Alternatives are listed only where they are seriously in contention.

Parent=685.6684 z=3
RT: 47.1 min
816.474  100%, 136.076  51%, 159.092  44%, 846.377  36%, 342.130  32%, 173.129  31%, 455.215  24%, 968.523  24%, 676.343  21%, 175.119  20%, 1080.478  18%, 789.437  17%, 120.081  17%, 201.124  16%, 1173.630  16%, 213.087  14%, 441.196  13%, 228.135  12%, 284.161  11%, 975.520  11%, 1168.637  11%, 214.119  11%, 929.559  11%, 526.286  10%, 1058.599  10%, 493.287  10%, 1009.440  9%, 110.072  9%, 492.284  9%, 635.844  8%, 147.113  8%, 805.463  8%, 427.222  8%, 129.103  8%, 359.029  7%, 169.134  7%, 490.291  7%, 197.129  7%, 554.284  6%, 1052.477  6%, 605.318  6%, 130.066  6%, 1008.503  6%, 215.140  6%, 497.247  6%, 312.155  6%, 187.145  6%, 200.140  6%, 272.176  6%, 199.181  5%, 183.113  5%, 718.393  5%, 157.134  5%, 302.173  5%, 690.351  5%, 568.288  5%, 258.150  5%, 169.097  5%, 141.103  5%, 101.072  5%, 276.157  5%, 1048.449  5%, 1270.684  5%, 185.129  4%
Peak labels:
147.11  y1 +K
276.16  y2 +E
490.29  y4 +TL
605.32  y5 +D
789.44  y7 +LA
975.52  y8 +W
497.25  b4
568.29  b5 +A
846.38  b7 +YD
1009.44  b8 +Y
1080.48  b9 +A
129.10  y1-18
130.07  y2-17^2+
101.07  a1
1052.48  a9
136.08  Y immonium
159.09  W immonium
Peptide call: QRPDAYDYAWLADTLEK [secure, 99%]
Modified residues: none | Chemical formula: C93H135N23O30 | Cleavages seen: 10 of 16 | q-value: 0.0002
Likely interfering peptide: VPDELPAVNFLR (2+, m/z 685.38): y1 175.12, b2 197.13, b3 312.16, b5 554.28, y7 816.47, y8 929.56, y9 1058.60, y10 1173.63, y11 1270.68

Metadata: Proteins were proteolysed with trypsin. Spectrometer: Q Exactive.